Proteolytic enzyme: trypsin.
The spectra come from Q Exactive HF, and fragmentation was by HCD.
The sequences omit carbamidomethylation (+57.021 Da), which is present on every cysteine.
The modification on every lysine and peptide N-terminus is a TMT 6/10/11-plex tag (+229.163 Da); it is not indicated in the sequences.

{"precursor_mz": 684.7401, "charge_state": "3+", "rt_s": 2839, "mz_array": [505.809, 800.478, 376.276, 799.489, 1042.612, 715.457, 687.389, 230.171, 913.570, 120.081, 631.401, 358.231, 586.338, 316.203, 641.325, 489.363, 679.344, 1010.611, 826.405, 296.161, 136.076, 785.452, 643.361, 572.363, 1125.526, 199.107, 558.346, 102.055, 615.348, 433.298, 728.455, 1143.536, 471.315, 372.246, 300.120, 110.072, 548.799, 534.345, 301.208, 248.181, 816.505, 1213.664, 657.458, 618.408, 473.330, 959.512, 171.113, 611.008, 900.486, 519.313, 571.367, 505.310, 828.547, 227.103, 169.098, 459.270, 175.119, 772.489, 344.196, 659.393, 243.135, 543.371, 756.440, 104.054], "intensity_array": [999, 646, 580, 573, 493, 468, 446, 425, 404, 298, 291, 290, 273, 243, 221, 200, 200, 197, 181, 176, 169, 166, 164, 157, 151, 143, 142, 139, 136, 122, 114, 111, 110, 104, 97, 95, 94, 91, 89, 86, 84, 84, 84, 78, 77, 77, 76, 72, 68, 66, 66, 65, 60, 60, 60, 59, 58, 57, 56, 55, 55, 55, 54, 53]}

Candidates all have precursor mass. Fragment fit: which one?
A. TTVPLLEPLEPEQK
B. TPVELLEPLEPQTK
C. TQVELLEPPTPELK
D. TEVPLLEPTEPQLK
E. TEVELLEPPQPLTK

Candidate C, TQVELLEPPTPELK.

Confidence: very high
Peak labels: imm. E (102.055), internal PT-CO (171.113), internal PT (199.107), internal EP (227.103), intact tag (230.171), internal EL (243.135), internal PPT (296.161), y4²⁺ (358.231), y1 (376.276), b2 (459.270), y2 (489.363), y7²⁺ (505.809), b3 (558.346), y3 (618.408), a4 (659.393), b4 (687.389), y4 (715.457), y5-NH3 (799.489), b5 (800.478), y5 (816.505), b6 (913.570), y7 (1010.611), b7 (1042.612)